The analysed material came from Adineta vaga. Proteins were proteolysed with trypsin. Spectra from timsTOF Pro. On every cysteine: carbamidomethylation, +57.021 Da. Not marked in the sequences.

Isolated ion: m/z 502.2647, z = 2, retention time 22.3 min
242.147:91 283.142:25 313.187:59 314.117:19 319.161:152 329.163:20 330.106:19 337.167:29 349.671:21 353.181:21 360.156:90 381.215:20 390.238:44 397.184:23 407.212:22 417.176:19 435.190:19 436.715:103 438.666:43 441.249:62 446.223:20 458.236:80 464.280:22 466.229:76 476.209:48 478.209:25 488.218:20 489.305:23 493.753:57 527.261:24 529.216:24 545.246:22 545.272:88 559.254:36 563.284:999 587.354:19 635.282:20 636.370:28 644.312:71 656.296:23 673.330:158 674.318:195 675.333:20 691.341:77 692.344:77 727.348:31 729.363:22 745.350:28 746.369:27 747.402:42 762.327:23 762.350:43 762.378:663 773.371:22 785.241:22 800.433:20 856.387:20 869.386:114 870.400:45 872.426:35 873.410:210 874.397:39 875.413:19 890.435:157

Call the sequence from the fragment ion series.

The 2+ precursor ion, m/z 502.2647, has neutral mass 1002.515 Da.

y ladder (C-terminus first), start = water + proton (19.018):
y 319.161: +300.143 = a gap, left open
y 466.229: +147.068 = F
y 563.284: +97.055 = P
y 691.341: +128.057 = Q
y 762.378: +71.037 = A
y 890.435: +128.057 = Q
Delta (MH+ - last y): 113.09 = L/I

Beginning at a proton (1.007), read the b ions from the N-terminus:
b2 242.147: +241.140 = a gap consistent with L/I + Q
b3 313.187: +71.040 = A
b4 441.249: +128.062 = Q

From these steps alone: LQAQPF{300.143}. I and L are not distinguished.

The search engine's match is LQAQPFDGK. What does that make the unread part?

DGK accounts for the 300.143 gap (calc. 300.143).
The peptide's calculated mass is 1002.513 Da.

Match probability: 0.99
Peak identities: 242.147 b2; 313.187 b3; 319.161 y3; 337.167 y6-H2O^2+; 360.156 int(PFD); 417.176 int(PFDG); 436.715 y8-H2O^2+; 441.249 b4; 466.229 y4; 488.218 int(QPFD); 493.753 p-NH3^2+; 545.272 y5-H2O; 563.284 y5; 673.330 y6-H2O; 674.318 y6-NH3; 691.341 y6; 745.350 y7-NH3; 762.378 y7; 872.426 y8-H2O; 873.410 y8-NH3; 890.435 y8